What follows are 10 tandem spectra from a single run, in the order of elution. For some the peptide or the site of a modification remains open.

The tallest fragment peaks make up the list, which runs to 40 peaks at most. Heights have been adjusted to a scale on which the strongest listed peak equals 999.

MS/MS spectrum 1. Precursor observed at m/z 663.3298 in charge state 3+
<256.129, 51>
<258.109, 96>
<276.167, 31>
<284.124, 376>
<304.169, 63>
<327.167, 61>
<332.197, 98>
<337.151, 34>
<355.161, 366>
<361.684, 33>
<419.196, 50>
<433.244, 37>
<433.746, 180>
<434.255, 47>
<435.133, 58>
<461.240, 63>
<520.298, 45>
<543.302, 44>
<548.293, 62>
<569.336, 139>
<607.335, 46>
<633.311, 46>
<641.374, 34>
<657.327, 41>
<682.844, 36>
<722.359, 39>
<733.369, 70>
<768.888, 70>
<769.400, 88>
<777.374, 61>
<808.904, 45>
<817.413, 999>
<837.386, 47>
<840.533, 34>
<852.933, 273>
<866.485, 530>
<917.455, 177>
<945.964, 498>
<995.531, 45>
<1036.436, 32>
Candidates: {"PGEAPATVLVTDDDERFR": 0.99}
Mass error: +1.5 ppm
Species: Myxococcus xanthus
Peptide ends: one end was not made by the enzyme
Ions assigned: 256.129 a3 | 258.109 internal GEA | 284.124 b3 | 304.169 y4^2+ | 327.167 a4 | 337.151 b4-H2O | 355.161 b4 | 361.684 y5^2+ | 419.196 y6^2+ | 607.335 y4 | 633.311 y10^2+ | 657.327 precursor-H2O^3+ | 682.844 y11^2+ | 722.359 y5 | 733.369 y12^2+ | 768.888 y13^2+ | 808.904 y14-NH3^2+ | 817.413 y14^2+ | 837.386 y6 | 852.933 y15^2+ | 917.455 y16^2+ | 945.964 y17^2+ | 1036.436 y8-NH3

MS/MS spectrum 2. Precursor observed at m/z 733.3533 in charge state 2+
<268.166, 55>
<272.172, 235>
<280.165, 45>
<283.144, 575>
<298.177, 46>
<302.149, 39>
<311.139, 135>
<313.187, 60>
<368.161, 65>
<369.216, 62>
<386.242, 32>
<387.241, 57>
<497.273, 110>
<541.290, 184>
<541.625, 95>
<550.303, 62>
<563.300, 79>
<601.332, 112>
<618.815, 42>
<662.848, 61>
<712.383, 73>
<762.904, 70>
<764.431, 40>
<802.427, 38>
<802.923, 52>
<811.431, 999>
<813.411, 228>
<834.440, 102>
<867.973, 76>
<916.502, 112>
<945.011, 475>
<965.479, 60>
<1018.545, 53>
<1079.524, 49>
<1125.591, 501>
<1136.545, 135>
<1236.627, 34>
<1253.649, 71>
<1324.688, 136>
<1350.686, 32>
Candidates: {"TDLGNMTNEMLVK": 0.90}
Mass error: -2.2 ppm
Species: Myxococcus xanthus
Peptide ends: one end was not made by the enzyme
Ions assigned: 601.332 y5-H2O | 834.440 y7 | 965.479 y8 | 1079.524 y9 | 1136.545 y10

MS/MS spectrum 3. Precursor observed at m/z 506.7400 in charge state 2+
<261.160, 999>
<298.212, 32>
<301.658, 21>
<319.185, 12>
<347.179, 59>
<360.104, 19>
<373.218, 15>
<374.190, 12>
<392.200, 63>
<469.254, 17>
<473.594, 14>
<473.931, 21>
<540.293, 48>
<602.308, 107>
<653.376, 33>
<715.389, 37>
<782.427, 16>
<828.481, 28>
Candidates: {"DDELAFFR": 0.90}
Mass error: -0.7 ppm
Species: Myxococcus xanthus
Peptide ends: one end was not made by the enzyme
Ions assigned: 360.104 b3 | 469.254 y3 | 540.293 y4 | 653.376 y5 | 782.427 y6

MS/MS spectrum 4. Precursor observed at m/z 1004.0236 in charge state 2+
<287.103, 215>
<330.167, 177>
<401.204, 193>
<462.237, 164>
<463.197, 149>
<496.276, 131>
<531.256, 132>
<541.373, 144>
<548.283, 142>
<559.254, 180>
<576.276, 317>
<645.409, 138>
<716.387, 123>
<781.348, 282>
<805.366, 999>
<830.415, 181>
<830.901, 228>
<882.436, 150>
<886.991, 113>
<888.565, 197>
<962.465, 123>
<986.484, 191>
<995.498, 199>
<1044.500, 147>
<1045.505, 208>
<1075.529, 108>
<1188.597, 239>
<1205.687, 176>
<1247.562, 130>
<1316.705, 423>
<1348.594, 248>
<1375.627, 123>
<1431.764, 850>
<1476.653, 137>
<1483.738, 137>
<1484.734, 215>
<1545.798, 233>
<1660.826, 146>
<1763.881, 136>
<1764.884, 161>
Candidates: {"YAINNPEGMEPLHALLKP": 0.90}
Mass error: +1.6 ppm
Species: Myxococcus xanthus
Peptide ends: one end was not made by the enzyme
Ions assigned: 462.237 b4 | 541.373 y5 | 548.283 a5 | 559.254 b5-NH3 | 576.276 b5 | 645.409 internal PLHALL | 716.387 y13^2+ | 830.415 y15^2+ | 882.436 b16^2+ | 888.565 y8 | 995.498 precursor-NH3^2+ | 1205.687 y11 | 1316.705 y12-H2O | 1431.764 y13 | 1545.798 y14 | 1763.881 b16 | 1764.884 b16 13C

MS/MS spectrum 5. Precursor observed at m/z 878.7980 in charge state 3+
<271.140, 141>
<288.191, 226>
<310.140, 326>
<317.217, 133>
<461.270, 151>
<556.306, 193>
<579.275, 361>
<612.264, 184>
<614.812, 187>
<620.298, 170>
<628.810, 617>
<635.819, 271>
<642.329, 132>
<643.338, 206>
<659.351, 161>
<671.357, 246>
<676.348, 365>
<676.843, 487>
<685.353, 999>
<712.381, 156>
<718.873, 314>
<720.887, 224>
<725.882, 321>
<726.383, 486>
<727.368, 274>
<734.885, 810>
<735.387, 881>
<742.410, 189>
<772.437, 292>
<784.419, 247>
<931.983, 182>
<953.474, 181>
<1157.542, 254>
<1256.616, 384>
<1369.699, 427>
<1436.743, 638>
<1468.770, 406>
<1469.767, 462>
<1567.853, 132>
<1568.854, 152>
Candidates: {"QAAIFAGLPETVPATTLNKVC[Trioxidation]GSGLK": 0.40}
Ions assigned: 271.140 b3 | 317.217 y3 | 461.270 y5 | 612.264 y6 | 642.329 b7-NH3 | 659.351 b7 | 718.873 y14^2+ | 772.437 b8 | 931.983 y18^2+ | 953.474 y9 | 1436.743 y14 | 1568.854 b16

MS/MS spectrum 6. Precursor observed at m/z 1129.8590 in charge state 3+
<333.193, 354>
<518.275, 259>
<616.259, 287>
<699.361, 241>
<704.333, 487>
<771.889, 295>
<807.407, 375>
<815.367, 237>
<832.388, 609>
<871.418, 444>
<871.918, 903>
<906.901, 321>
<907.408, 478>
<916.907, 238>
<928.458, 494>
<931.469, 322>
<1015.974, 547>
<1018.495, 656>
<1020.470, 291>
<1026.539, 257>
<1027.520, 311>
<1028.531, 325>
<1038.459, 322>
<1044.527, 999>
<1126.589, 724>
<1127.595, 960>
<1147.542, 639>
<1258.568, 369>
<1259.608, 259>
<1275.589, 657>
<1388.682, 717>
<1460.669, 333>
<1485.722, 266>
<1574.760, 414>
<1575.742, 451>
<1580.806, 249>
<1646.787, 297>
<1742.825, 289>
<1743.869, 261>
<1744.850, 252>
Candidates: {"YMGTAGASEGIFGNEQQAWLQESVQADNAWK via the M+1 peak": 0.90}
Species: Myxococcus xanthus
Ions assigned: 333.193 y2 | 518.275 y4 | 704.333 y6 | 815.367 y7-NH3 | 832.388 y7 | 931.469 y8 | 1015.974 y17^2+ | 1018.495 y9 | 1038.459 b11 | 1147.542 y10 | 1258.568 y11-NH3 | 1275.589 y11 | 1388.682 y12 | 1574.760 y13

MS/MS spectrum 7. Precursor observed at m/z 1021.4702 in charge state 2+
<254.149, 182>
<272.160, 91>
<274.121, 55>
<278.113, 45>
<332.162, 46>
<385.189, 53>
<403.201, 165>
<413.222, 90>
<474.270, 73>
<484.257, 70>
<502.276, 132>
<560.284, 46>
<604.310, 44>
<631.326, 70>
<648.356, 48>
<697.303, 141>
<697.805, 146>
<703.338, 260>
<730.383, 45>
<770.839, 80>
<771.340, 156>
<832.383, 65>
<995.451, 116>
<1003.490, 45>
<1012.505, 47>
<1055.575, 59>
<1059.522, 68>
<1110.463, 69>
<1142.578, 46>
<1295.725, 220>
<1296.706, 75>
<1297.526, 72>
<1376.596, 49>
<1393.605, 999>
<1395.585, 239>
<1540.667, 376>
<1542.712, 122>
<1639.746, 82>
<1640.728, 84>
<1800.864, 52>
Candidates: {"ASLMVFPWDYEPSTGDAR": 0.90}
Mass error: +0.4 ppm
Species: Myxococcus xanthus
Peptide ends: one end was not made by the enzyme
Ions assigned: 254.149 b3-H2O | 272.160 b3 | 332.162 internal SLM | 385.189 b4-H2O | 403.201 b4 | 484.257 b5-H2O | 502.276 b5 | 631.326 b6-H2O | 697.303 y12^2+ | 697.805 y12^2+ 13C | 703.338 y7 | 770.839 y13^2+ | 832.383 y8 | 995.451 y9 | 1110.463 y10 | 1376.596 y12-NH3 | 1393.605 y12 | 1540.667 y13 | 1639.746 y14

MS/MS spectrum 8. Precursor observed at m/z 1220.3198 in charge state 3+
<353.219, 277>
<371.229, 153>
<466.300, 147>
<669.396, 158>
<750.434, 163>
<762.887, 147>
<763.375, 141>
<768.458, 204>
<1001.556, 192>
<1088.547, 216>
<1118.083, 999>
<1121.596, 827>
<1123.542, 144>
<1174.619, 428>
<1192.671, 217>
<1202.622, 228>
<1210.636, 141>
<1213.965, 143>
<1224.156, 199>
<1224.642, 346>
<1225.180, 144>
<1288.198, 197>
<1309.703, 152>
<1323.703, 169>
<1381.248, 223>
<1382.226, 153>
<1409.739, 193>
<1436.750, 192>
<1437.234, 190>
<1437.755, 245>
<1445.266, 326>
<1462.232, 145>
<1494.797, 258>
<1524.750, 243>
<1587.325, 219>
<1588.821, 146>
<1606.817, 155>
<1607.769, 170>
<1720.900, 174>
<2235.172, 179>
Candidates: {"AVLSLGQVQDAQVLPGTALSALN[Deamidated]GDHVWVVASGQVR via the M+2 peak": 0.90}
Species: Myxococcus xanthus
Ions assigned: 353.219 b4-H2O | 371.229 b4 | 466.300 b5-H2O | 669.396 b7 | 762.887 y14^2+ | 768.458 b8 | 1001.556 y9 | 1118.083 y22^2+ | 1174.619 y23^2+ | 1210.636 b12 | 1213.965 precursor-NH3^3+ | 1224.156 y24^2+ | 1288.198 y25^2+ | 1309.703 b13 | 1323.703 y26^2+ | 1409.739 y13 | 1436.750 y28-NH3^2+ | 1445.266 y28^2+ | 1494.797 y29^2+ | 1524.750 y14 | 1587.325 y31^2+ | 2235.172 y22

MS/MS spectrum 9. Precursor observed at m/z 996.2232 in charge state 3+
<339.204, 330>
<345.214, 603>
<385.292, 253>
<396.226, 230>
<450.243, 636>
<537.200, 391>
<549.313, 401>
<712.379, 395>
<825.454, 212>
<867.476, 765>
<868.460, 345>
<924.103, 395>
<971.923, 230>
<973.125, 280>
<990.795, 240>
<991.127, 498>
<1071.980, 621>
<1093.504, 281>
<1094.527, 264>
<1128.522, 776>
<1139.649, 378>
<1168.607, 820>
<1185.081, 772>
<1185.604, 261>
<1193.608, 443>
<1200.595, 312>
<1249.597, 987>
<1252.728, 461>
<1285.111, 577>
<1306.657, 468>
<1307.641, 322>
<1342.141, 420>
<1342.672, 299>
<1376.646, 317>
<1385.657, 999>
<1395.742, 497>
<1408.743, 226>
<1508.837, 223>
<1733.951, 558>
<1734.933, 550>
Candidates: {"VGIIGTGATAVQAIPQLGAVSQQLYVFQR via the M+1 peak": 0.90}
Species: Myxococcus xanthus
Ions assigned: 339.204 internal IPQ | 396.226 internal PQLG | 450.243 y3 | 549.313 y4 | 712.379 y5 | 825.454 y6 | 867.476 y15^2+ | 1139.649 b13 | 1168.607 y9 | 1252.728 b14 | 1395.742 y12 | 1508.837 y13 | 1733.951 y15

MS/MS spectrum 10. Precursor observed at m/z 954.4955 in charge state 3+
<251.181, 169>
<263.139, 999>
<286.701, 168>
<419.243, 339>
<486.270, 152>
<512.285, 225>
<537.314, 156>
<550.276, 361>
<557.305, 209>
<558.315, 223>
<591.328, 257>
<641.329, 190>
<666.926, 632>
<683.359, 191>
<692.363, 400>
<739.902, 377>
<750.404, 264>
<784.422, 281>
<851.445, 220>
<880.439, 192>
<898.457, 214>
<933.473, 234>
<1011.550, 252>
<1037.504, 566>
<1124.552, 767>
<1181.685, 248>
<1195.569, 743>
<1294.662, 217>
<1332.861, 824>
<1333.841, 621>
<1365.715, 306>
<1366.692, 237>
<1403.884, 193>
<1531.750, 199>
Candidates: {"VGGAQVEGSIIGLDSLAVASGETSLMRPF": 0.90}
Mass error: +0.2 ppm
Species: Myxococcus xanthus
Peptide ends: one end was not made by the enzyme
Ions assigned: 263.139 y2 | 419.243 y3 | 512.285 b6 | 550.276 y4 | 641.329 b7 | 750.404 y6 | 851.445 y7 | 880.439 b10-H2O | 898.457 b10 | 1011.550 b11 | 1037.504 y9 | 1124.552 y10 | 1195.569 y11 | 1294.662 y12 | 1365.715 b15-H2O | 1366.692 b15-NH3

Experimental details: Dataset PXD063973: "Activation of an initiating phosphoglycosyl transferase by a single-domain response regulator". Organism(s): Myxococcus xanthus DK 1622. Sample conditions: strain: DK1622 background; material: cells. The peptides come from proteins digested with trypsin. Spectra from Orbitrap Exploris 480, fragmentation method HCD.